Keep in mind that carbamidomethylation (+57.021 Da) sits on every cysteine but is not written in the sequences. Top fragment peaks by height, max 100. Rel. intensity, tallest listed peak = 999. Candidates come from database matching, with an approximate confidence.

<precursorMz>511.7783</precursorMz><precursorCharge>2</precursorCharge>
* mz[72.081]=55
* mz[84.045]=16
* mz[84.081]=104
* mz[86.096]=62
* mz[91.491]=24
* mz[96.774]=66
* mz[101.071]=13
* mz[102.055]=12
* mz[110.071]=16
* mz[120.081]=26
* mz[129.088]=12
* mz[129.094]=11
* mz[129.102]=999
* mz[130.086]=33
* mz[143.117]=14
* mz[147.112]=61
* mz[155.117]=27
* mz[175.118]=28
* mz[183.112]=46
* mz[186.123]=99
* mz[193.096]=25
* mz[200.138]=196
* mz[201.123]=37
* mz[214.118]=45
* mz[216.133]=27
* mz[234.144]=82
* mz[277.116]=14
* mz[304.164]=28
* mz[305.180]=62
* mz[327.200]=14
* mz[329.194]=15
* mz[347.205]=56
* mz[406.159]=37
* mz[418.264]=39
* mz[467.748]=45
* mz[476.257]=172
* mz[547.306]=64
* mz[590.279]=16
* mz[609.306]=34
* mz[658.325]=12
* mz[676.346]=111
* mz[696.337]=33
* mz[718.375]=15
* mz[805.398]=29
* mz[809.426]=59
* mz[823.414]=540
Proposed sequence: AKFEELASK
Assignment confidence: 99%
Modifications: none | Molecular formula: C46H75N11O15 | Precursor error: -2.3 ppm | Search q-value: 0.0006 | Residues the ladder does not order: A1-K2
Marked peaks: y_1 147.112 | y_2 234.144 | y_3 305.180 | y_4 418.264 | y_5 547.306 | y_6 676.346 | y_7 823.414 | b_2 200.138 | b_3 347.205 | b_6 718.375 | y_1-18 129.102 | y_1-17 130.086 | y_2-18 216.133 | y_4-17(2+) 201.123 | y_7-18 805.398 | y_8-17(2+) 467.748 | b_2-17 183.112 | b_3-18 329.194 | int FE 277.116 | int FEE 406.159 | immonium E-18 84.045 | immonium K-17 84.081 | immonium L/I 86.096 | immonium E 102.055 | immonium F 120.081

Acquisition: Conditions of this sample: organism: Synechococcus; treatment: cyanophage infection. The peptides come from proteins digested with trypsin. Acquisition details: instrument Q Exactive, fragmentation HCD.